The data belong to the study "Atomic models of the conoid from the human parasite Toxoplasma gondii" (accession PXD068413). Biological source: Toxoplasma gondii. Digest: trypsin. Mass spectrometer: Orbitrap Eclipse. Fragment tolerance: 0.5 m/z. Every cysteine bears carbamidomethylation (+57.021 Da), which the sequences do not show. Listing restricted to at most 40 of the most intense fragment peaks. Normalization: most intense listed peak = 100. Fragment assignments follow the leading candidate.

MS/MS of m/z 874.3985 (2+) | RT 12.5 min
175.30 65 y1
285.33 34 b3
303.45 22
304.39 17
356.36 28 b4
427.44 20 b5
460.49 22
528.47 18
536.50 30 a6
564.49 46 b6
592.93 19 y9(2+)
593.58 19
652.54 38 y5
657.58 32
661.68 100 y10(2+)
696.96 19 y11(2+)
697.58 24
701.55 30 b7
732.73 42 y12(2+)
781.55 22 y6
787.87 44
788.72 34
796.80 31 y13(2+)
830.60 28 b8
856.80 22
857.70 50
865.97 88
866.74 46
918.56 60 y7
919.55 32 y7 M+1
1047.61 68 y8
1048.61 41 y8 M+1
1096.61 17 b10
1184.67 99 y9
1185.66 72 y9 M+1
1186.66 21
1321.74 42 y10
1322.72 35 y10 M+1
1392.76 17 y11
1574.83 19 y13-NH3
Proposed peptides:
1) GVQAAHHEHEFQSDR - 0.99
PTMs: none
Molecular formula: C73H106N26O25
Monoisotopic mass: 1746.7822 Da
Precursor mass error: +0.1 ppm
Matched intensity: 70%
Protein match: Apical membrane antigen AMA1 (TGME49_255260, S8GKS3)
Protein positions: 515-529
Protein's organism: Toxoplasma gondii
Neutral mass: 1746.782 Da
Residues the ladder does not order: G1-V2, F11-D14